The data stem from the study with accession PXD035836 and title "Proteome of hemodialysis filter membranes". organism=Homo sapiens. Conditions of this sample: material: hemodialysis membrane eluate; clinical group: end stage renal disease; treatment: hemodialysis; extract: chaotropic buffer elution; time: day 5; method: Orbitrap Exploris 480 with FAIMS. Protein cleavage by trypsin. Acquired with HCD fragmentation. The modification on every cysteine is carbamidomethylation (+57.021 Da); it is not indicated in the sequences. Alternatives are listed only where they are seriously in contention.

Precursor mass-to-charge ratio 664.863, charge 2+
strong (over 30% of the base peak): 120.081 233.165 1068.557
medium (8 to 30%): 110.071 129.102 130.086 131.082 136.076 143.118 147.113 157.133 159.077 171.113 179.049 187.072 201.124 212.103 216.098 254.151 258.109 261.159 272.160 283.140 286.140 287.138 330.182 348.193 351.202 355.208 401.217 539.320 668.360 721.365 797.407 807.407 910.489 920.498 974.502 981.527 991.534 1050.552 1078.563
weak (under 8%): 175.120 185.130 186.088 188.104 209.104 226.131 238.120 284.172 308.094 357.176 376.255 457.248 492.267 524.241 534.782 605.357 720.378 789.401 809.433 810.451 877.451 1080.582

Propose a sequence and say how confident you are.
FLSALEEYTKK
How sure: 99%

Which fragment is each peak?
- 120.081: Imm-F
- 129.102: y1-H2O
- 130.086: y1-NH3
- 131.082: internal SA-CO
- 136.076: Imm-Y
- 147.113: y1
- 157.133: internal AL-CO
- 159.077: internal SA
- 185.130: internal AL
- 201.124: internal LS
- 233.165: a2
- 254.151: internal LSA-H2O
- 261.159: b2
- 272.160: internal LSA
- 330.182: b3-H2O
- 348.193: b3
- 376.255: y3
- 401.217: b4-H2O
- 534.782: y9++
- 539.320: y4
- 668.360: y5
- 797.407: y6
- 910.489: y7
- 981.527: y8
- 1050.552: y9-H2O
- 1068.557: y9

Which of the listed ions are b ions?
b2 and b3.

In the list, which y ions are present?
y1, y3, y4, y5, y6, y7, y8 and y9.